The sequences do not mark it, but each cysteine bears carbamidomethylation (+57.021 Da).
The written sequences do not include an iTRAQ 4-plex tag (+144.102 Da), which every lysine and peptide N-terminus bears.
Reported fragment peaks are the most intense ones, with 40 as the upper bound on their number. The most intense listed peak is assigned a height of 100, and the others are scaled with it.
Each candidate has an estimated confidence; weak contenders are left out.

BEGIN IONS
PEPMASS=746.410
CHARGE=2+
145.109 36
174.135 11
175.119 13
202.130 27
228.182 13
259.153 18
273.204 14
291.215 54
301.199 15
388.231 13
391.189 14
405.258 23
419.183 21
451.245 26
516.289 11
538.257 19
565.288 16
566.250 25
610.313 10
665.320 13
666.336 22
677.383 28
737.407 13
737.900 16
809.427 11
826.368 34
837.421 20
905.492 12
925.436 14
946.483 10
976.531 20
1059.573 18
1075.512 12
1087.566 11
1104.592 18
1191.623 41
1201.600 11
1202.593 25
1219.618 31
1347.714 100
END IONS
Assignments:
* 145.11 = cleaved tag
* 174.14 = a1
* 202.13 = b1
* 273.20 = a2
* 291.22 = y1
* 301.20 = b2
* 388.23 = b3
* 405.26 = y2
* 516.29 = b4
* 737.41 = p-H2O++
* 737.90 = p-NH3++
* 809.43 = a7
* 837.42 = b7
* 905.49 = y6
* 976.53 = y7
* 1059.57 = a9
* 1087.57 = b9
* 1104.59 = y8
* 1191.62 = y9
* 1201.60 = b10
Putative peptide: GVSQAVEHINK with a sodium ion in place of a proton (+21.982 Da) (unlocalised)
Reliability: high

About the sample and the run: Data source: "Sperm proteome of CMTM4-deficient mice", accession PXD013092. Derived from Mus musculus. Sample conditions: material: sperm; itraq mix: Cmtm4 knockout and wild type. Peptides were generated by digestion with trypsin. The experiment used Q Exactive as its mass spectrometer.